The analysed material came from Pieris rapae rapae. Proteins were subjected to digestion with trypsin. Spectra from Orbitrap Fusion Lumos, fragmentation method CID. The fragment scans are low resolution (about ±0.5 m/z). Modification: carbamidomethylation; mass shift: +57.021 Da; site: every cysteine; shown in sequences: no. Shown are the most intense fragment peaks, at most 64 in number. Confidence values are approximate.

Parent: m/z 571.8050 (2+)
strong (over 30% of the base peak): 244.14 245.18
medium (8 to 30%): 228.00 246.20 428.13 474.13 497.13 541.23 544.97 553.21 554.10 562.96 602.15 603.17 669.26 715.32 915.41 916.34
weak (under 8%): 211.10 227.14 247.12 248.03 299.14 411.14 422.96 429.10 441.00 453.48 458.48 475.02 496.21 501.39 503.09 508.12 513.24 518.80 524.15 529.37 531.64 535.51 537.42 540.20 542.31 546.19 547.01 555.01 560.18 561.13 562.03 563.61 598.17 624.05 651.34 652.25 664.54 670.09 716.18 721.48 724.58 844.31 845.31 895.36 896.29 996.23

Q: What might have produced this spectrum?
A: LNAELGAPETK
Certainty: secure, 99%

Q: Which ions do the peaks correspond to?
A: b(2) at 228.00, y(2) at 248.03, b(3) at 299.14, b(4)-17 at 411.14, b(4) at 428.13, b(4)+i at 429.10, y(4) at 474.13, y(4)+i at 475.02, b(5)-17 at 524.15, b(5) at 541.23, b(5)+i at 542.31, prec-18^2 at 562.96, y(6) at 602.15, y(6)+i at 603.17, b(7)-17 at 652.25, b(7) at 669.26, b(7)+i at 670.09, y(7) at 715.32, y(7)+i at 716.18, y(8) at 844.31, y(8)+i at 845.31, b(9) at 895.36, y(9) at 915.41

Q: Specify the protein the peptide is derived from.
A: Uncharacterized protein (PIBRA_LOCUS8765, A0A9P0XEY5, Pieris brassicae), residues 962 to 972 (not unique: other genes encoding it, 1).